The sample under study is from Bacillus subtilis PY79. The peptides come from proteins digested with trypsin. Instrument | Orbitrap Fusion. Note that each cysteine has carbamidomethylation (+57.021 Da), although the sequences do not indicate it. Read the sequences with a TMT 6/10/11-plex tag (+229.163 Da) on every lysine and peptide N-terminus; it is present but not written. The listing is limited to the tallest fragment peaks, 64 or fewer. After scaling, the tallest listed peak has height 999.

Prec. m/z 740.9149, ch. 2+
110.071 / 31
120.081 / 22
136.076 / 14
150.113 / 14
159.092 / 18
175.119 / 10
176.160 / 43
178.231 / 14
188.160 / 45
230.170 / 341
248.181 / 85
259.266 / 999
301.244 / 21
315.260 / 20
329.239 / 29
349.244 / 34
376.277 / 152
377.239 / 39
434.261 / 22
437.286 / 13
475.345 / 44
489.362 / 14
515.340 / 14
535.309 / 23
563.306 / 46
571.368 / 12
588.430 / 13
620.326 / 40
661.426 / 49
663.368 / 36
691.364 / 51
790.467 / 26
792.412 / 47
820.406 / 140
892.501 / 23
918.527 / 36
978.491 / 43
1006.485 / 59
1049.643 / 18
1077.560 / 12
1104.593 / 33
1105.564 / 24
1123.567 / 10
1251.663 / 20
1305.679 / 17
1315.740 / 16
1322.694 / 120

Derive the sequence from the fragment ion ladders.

The 2+ precursor at m/z 740.9149 corresponds to a neutral mass of 1479.815 Da.

Series: y; read from: C-terminus; start: water plus a proton (19.018):
y1 376.277: +357.259 = K(+229.16)
y2 475.345: +99.068 = V
y3 661.426: +186.081 = W
y4 790.467: +129.041 = E
y? 918.527: +128.060 = possibly Q, or A + G (order not shown)
y? 1104.593: +186.066 = possibly W, or A + D, or E + G (order not shown)
Going from the last y ion to the whole peptide (MH+): 376.23 = F with the terminal +229.16

The b-ion series, read from the N-terminus, with a start of 1.007 (one proton):
b1 377.239: +376.232 = F with the terminal +229.16
b2 434.261: +57.022 = G
b3 563.306: +129.045 = E
b4 620.326: +57.020 = G
b5 691.364: +71.038 = A
b6 820.406: +129.042 = E
b7 1006.485: +186.079 = W
b8 1105.564: +99.079 = V
The last b ion falls 357.25 short of MH+ minus water, which corresponds to K(+229.16)

The match is FGEGAEWVK (calculated mass 1479.813 Da).

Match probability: 99%
Annotation:
230.170  intact tag
376.277  y(1)
820.406  b(6)
1006.485  b(7)
691.364  b(5)
661.426  y(3)
792.412  a(6)
563.306  b(3)
475.345  y(2)
978.491  a(7)
620.326  b(4)
377.239  b(1)
918.527  y(6)
663.368  a(5)
349.244  a(1)
1104.593  y(8)
790.467  y(4)
1105.564  b(8)
535.309  a(3)
434.261  b(2)
120.081  imm F
159.092  imm W
1077.560  a(8)